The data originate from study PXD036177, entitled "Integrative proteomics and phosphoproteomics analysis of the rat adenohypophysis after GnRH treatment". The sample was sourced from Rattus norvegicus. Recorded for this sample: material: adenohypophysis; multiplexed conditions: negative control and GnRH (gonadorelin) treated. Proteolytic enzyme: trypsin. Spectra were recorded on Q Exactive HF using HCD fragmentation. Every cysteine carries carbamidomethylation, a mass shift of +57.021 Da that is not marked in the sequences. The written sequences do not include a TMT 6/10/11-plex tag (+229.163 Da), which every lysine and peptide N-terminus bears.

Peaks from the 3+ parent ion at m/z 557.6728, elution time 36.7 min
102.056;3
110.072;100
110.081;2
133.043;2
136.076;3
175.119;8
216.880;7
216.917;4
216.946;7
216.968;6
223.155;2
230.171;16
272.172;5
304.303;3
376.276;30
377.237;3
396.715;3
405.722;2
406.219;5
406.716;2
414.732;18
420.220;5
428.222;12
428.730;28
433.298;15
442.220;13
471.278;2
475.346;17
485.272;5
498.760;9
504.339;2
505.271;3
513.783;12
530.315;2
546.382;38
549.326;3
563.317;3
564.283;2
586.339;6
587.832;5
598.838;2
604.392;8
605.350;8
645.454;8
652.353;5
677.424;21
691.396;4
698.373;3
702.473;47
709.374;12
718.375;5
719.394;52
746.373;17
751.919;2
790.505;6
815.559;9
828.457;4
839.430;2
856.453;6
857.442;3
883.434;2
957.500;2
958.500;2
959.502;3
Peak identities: imm E = 102.056 | imm H = 110.072 | whole tag = 230.171 | y(1) = 376.276 | b(1) = 377.237 | b(5)-NH3++ = 420.220 | b(5)++ = 428.730 | y(2) = 475.346 | b(6)++ = 485.272 | b(7)-NH3++ = 505.271 | b(7)++ = 513.783 | y(3) = 546.382 | b(8)++ = 563.317 | b(9)++ = 598.838 | b(3) = 605.350 | y(4) = 645.454 | a(4) = 691.396 | y(5) = 702.473 | b(4) = 719.394 | y(6) = 815.559 | a(5) = 828.457 | b(5)-NH3 = 839.430 | b(5) = 856.453
Ranked matches:
- FVENHLGVAVK (high)
PTMs: only the fixed ones
Matched intensity: 63%
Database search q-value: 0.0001
Source protein: Adenylosuccinate synthetase isozyme 1 (Adss1, M0R629)
Residues: 432-442
Organism: Rattus norvegicus
Observed mass: 1669.997 Da
Residues whose order the peaks leave open: V2-E3